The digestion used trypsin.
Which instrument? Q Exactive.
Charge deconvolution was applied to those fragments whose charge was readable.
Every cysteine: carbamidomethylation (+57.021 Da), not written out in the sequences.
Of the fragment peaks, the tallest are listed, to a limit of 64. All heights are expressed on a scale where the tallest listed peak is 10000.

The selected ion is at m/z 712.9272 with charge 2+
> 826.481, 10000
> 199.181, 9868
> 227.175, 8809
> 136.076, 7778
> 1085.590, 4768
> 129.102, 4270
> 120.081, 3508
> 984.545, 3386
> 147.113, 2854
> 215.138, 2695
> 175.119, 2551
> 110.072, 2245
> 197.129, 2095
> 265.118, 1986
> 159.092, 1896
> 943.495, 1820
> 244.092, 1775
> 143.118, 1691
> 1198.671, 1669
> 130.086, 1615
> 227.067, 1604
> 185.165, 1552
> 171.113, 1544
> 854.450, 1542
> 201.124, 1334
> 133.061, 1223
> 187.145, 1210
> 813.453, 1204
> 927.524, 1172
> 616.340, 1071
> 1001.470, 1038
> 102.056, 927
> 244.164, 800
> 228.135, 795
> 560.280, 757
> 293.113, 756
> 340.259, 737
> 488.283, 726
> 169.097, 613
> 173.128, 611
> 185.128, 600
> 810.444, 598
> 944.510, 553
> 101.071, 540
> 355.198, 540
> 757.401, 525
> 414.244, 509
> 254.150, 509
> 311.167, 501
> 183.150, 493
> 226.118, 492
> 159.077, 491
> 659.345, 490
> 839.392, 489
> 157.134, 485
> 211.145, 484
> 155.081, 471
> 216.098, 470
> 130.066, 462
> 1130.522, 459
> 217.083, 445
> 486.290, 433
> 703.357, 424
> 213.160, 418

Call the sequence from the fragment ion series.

With a charge of 2+, the precursor at m/z 712.9272 amounts to 1423.840 Da as a neutral molecule.

y-ion ladder, read starting at the C-terminus, from H2O plus a proton (19.018):
y1 147.113: +128.095 = K
y? 488.283: +341.170 = residues not identified by this step
y? 616.340: +128.057 = Q
y? 826.481: +210.141 = a gap that may be L/I + P (this step gives no order)
y? 927.524: +101.043 = T
y? 984.545: +57.021 = G
y? 1085.590: +101.045 = T
y? 1198.671: +113.081 = L/I
Delta mass, final y ion to intact peptide (MH+): 226.18 = maybe L/I + L/I

In the b series, reading runs from the N-terminus and begins at a proton (1.007):
b2 227.175: +226.168 = maybe L/I + L/I
b3 340.259: +113.084 = L/I

These steps get as far as (226.168 Da)LTGT(210.141 Da)Q(341.170 Da)K, leaving the gaps open. I and L are not distinguished.

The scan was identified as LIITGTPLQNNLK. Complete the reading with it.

226.168: LI, 226.168 by calculation
210.141: PL, 210.137 by calculation
341.170: NNL, 341.170 by calculation
Whole peptide: calculated 1423.840 Da, measured 1423.840.

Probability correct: 99%
Peak assignments:
101.071: immonium Q
129.102: y1-H2O
130.086: y1-NH3
147.113: y1
159.077: int(TG)
183.150: int(PL-CO)
187.145: int(IT-CO)
197.129: int(IT-H2O)
199.181: a2
211.145: int(PL)
215.138: int(IT)
227.175: b2
228.135: int(NL)
340.259: b3
488.283: y4
616.340: y5
826.481: y7
927.524: y8
984.545: y9
1085.590: y10
1198.671: y11